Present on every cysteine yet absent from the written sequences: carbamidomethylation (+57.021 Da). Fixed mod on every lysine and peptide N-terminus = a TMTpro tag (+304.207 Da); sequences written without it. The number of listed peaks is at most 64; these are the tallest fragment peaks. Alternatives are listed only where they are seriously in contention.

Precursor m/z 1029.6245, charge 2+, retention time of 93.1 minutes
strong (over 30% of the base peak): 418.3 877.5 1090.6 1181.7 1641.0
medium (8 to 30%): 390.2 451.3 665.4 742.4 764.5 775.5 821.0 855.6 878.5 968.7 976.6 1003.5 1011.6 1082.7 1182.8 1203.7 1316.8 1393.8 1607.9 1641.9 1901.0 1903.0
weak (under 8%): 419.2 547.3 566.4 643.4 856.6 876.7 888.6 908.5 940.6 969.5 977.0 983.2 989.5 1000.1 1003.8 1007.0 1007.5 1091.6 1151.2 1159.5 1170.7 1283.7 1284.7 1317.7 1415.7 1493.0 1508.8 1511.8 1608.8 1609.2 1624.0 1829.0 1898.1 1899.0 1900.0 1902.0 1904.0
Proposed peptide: LPQVLINVPDVDK (high, 99%)
Modifications: only the fixed ones
Calculated mass: 2057.2382 Da
Bonds covered: 10 of 12
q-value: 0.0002
Neutral mass: 2057.234 Da
Stretches of unproven order: P2-Q3, P9-D10
Fragment matches: {"y1": 451.3, "y2": 566.4, "y3": 665.4, "y5": 877.5, "y6": 976.6, "y7": 1090.6, "y8": 1203.7, "y9": 1316.8, "y10": 1415.7, "y12": 1641.0, "y12^2+": 821.0, "b1": 418.3, "b3": 643.4, "b4": 742.4, "b5": 855.6, "b6": 968.7, "b7": 1082.7, "b8": 1181.7, "b10": 1393.8, "b11": 1493.0, "b12": 1607.9, "y12-NH3": 1624.0, "a1": 390.2, "a6": 940.6, "b1 iso1": 419.2, "b5 iso1": 856.6, "y5 iso1": 878.5, "b6 iso1": 969.5, "y7 iso1": 1091.6, "b8 iso1": 1182.8, "y9 iso1": 1317.7, "b12 iso1": 1608.8, "y12 iso1": 1641.9}

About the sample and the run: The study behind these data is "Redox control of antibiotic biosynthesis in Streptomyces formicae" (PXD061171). Organism of origin: Streptomyces formicae. Enzymatic digestion was performed using trypsin. The fragmentation method was CID, and the measurements were made on Orbitrap Eclipse. Low-resolution MS/MS; allow 0.5 m/z on fragment masses.